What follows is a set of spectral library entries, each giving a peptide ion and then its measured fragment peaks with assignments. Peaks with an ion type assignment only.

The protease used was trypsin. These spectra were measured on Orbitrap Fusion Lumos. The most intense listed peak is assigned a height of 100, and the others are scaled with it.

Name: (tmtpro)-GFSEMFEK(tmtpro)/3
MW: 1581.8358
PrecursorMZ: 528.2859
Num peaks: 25
120.081 46 immonium F
249.123 7 internal FE-28
251.121 6 internal MF-28
277.118 4 internal FE
279.116 1 internal MF
281.680 5 y2-18^2
305.214 6 intact tag
362.236 8 b1
451.320 60 y1
481.310 5 a2
509.305 18 b2
562.351 11 y2-18
568.341 4 a3
578.325 14 b3-18
580.363 50 y2
596.336 20 b3
697.384 23 a4
707.367 11 b4-18
725.379 100 b4
727.431 25 y3
828.423 8 a5
838.409 2 b5-18
856.418 30 b5
858.471 3 y4
1003.484 2 b6
ID confidence: high, 99%

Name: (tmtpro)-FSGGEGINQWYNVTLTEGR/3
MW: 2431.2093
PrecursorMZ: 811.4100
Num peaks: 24
159.091 31 immonium W
232.139 17 y2
243.108 15 internal NQ
361.180 9 y3
452.282 17 b1
462.229 22 y4
539.314 11 b2
575.312 17 y5
596.335 17 b3
653.356 22 b4
676.360 49 y6
775.431 20 y7
782.396 30 b5
821.408 7 b6-18
839.419 100 b6
872.448 8 y8-17
889.471 54 y8
924.511 14 a7
952.503 40 b7
1052.533 71 y9
1066.545 18 b8
1194.605 23 b9
1238.610 34 y10
1480.711 8 y12
ID confidence: high, 99%

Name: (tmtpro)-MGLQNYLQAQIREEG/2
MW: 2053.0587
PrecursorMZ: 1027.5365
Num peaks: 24
305.213 28 intact tag
408.259 34 a1
436.253 100 b1
490.223 29 y4
493.275 39 b2
578.365 27 a3
603.308 19 y5
606.358 47 b3
731.362 21 y6
734.416 39 b4
802.400 38 y7
848.460 43 b5
930.460 29 y8
1011.517 35 b6
1019.023 44 precursor-17^2
1019.519 100 precursor-17^2 iso1
1043.544 27 y9
1124.602 29 b7
1206.608 21 y10
1207.613 24 y10 iso1
1252.660 23 b8
1320.648 32 y11
1321.652 41 y11 iso1
1618.811 44 y14
ID confidence: high, 99%